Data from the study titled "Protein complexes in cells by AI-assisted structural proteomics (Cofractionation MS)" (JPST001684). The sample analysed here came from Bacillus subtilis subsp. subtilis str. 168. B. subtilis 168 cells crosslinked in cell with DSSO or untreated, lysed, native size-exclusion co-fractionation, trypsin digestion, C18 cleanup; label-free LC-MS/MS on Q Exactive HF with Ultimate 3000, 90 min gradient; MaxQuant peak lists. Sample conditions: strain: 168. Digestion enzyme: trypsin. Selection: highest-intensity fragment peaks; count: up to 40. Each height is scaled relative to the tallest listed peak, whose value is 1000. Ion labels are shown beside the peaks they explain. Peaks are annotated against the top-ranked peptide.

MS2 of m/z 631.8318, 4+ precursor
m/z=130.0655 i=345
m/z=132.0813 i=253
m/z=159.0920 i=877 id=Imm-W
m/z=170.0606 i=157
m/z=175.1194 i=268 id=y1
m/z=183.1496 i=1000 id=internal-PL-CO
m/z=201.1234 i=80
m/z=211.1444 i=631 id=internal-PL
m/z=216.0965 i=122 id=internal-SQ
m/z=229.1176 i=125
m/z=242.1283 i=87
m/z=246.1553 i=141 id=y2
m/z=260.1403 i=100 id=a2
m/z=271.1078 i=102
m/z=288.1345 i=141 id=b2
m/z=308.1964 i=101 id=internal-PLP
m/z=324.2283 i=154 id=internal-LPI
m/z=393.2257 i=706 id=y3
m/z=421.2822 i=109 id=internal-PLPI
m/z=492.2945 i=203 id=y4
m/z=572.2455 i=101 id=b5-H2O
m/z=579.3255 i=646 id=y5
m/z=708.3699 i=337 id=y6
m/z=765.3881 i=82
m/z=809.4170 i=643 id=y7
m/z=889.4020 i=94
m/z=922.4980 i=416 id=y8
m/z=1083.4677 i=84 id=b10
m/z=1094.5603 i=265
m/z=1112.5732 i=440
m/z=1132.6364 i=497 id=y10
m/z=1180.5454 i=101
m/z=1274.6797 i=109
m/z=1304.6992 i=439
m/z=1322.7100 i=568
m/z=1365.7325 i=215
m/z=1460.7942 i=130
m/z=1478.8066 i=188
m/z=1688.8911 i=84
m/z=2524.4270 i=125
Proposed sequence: WTSQSALDLGVPLPIITESVFAR with an aluminium ion in place of three protons (+23.958 Da); the site is not settled 90%
From protein: 6-phosphogluconate dehydrogenase, NADP(+)-dependent, decarboxylating (gndA, P80859); Organism: Bacillus subtilis; Precursor neutral mass: 2523.298 Da